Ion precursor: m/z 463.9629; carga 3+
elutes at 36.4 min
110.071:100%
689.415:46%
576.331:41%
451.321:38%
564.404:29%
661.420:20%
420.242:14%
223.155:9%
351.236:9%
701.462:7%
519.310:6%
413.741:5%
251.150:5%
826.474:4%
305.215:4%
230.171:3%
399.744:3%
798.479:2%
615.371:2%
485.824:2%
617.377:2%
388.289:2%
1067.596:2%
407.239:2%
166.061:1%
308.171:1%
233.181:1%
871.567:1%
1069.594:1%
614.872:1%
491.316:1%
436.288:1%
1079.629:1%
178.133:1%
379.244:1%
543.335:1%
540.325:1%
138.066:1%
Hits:
- (tmtpro)-DVGLHLK(tmtpro) (confidence 0.50)
- (tmtpro)-DVGLHIK(tmtpro) (confidence 0.45)
The I/L forms fit the peaks equally well.
Observed mass: 1388.867 Da
Assignments, taking the likeliest candidate: immonium H = 110.07 | int. LH-CO = 223.16 | int. LH = 251.15 | whole tag = 305.22 | int. GLH = 308.17 | y3++ = 351.24 | int. VGLH = 407.24 | b5++ = 413.74 | b1 = 420.24 | y5++ = 436.29 | y1 = 451.32 | y6++ = 485.82 | a2 = 491.32 | b2 = 519.31 | y2 = 564.40 | b3 = 576.33 | a4 = 661.42 | b4 = 689.42 | y3 = 701.46 | a5 = 798.48 | b5 = 826.47 | y5 = 871.57

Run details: Derived from Homo sapiens. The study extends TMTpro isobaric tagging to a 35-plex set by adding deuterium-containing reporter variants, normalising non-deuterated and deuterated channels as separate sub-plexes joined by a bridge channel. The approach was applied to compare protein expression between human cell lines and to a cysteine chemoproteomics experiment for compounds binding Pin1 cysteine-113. The sample: material: cells. Digestion enzyme: trypsin. Fragmentation mode: HCD.